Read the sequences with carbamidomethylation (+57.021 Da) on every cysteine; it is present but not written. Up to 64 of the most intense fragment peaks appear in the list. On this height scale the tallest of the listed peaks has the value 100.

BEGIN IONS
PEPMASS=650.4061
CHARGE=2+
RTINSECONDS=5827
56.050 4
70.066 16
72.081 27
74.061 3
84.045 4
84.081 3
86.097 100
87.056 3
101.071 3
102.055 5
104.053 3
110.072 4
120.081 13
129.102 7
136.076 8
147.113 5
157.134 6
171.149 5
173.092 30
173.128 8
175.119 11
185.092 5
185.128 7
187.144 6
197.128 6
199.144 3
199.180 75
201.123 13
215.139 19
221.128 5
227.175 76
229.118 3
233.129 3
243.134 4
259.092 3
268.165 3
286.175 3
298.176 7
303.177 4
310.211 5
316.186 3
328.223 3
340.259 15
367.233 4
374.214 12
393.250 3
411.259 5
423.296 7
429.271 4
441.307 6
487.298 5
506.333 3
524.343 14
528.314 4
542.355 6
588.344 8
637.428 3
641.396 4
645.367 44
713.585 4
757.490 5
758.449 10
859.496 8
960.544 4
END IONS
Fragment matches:
* 74.061 = imm T
* 84.045 = imm Q-NH3
* 86.097 = imm L/I
* 101.071 = imm Q
* 157.134 = LA-CO internal
* 175.119 = y1
* 185.128 = LA internal
* 187.144 = LT-CO internal
* 197.128 = LT-H2O internal
* 199.180 = a2
* 215.139 = LT internal
* 227.175 = b2
* 268.165 = TLA-H2O internal
* 286.175 = TLA internal
* 298.176 = LTT-H2O internal
* 303.177 = y2
* 310.211 = ILT-H2O internal
* 316.186 = LTT internal
* 328.223 = ILT internal
* 340.259 = b3
* 374.214 = y3
* 423.296 = b4-H2O
* 429.271 = ILTT internal
* 441.307 = b4
* 487.298 = y4
* 524.343 = b5-H2O
* 528.314 = y10-H2O^2
* 542.355 = b5
* 588.344 = y5
* 637.428 = b6-H2O
* 641.396 = parent-H2O^2
* 645.367 = y6
* 758.449 = y7
* 859.496 = y8
* 960.544 = y9
Rank 1: LILTTLGTLAQR
Estimated probability: 0.99
Formula: C58H106N16O17; Calculated monoisotopic mass: 1298.7922 Da; Matched intensity: 71%; Observed mass: 1298.798 Da

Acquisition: Sample: Cryptococcus neoformans VNI. Sample details: strain: clinical isolate 2807 (VNI); material: cytoplasmic protein extract of yeast cells; medium: minimal medium. The digesting enzyme was trypsin. MS used: Q Exactive HF.